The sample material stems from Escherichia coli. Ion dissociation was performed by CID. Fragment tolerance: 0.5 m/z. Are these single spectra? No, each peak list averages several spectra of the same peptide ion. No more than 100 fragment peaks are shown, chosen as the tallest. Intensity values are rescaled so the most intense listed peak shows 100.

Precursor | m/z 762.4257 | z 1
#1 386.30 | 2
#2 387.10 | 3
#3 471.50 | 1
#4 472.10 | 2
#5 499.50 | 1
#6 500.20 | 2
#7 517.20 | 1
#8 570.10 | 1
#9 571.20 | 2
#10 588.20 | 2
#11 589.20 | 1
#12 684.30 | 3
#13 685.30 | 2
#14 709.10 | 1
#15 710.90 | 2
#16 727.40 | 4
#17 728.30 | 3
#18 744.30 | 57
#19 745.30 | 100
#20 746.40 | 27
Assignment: QGAFIAR
Certainty: probable
Calculated mass: 761.4184 Da
Share of listed intensity explained: 72%
Bond coverage: 0 of 6
Protein: 2,3,4,5-tetrahydropyridine-2,6-dicarboxylate N-succinyltransferase (dapD, P0A9D8)
Protein positions: 113-119
Protein's organism: Escherichia coli
Fragment matches:
ion	m/z
prec-H2O	744.30
prec-NH3	745.30